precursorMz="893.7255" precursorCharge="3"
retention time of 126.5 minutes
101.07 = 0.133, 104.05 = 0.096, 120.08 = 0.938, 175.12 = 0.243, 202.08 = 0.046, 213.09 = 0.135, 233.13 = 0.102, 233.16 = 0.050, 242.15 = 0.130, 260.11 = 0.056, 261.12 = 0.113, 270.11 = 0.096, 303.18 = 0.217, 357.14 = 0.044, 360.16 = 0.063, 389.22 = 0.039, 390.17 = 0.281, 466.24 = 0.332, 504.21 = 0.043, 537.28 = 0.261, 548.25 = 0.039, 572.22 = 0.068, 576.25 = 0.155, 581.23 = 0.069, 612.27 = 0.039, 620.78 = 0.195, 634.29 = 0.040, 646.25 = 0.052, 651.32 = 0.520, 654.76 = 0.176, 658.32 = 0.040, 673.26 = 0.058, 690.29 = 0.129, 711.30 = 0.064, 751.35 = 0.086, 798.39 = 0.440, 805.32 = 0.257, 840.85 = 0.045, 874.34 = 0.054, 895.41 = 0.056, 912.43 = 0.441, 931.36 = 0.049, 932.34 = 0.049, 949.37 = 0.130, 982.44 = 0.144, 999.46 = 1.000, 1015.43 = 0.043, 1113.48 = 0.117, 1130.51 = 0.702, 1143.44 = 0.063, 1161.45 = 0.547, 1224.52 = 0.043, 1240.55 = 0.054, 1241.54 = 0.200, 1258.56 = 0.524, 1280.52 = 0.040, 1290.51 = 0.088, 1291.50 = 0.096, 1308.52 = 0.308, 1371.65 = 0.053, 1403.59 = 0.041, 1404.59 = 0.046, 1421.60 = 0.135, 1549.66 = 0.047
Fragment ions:
mz,ion
999.46,y_8
120.08,F immonium
1130.51,y_9
1161.45,b_10
1258.56,y_10
651.32,y_5
912.43,y_7
798.39,y_6
466.24,y_3
1308.52,b_11
390.17,b_3
537.28,y_4
805.32,b_6
175.12,y_1
303.18,y_2
1241.54,y_10-NH3
620.78,y_10-H2O++
576.25,b_4
982.44,y_8-NH3
1421.60,b_12
213.09,int. PD
101.07,Q immonium
242.15,int. IQ
949.37,b_8
690.29,b_5
1113.48,y_9-NH3
261.12,b_2
233.13,a_2
270.11,int. GPD
104.05,M immonium
1291.50,b_11-NH3
1290.51,b_11-H2O
751.35,y_12-NH3++
360.16,int. PDF
1143.44,b_10-H2O
673.26,b_5-NH3
895.41,y_7-NH3
260.11,int. QM
874.34,b_7-H2O
1240.55,y_10-H2O
1371.65,y_11
931.36,b_8-H2O
932.34,b_8-NH3
1549.66,b_13
1404.59,b_12-NH3
202.08,int. SN
357.14,int. DSGP
1403.59,b_12-H2O
634.29,y_5-NH3
1280.52,a_11
548.25,a_4
389.22,int. FIQ
Possible peptides:
#1 PYEWNDSGPDFIQMSNFNAYQR (confident)
Modified residues: none; Theoretical neutral mass: 2678.1496 Da; Protein match: RB-associated KRAB zinc finger protein (RBAK, Q9NYW8); Neutral mass: 2678.155 Da; Residues the ladder does not order: P1-Y2, S7-G8, P9-D10

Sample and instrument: Species sampled: Homo sapiens. Sample conditions: strain: U2OS; material: cells; method: Q Exactive HF. Enzyme: trypsin. Fragmentation by HCD.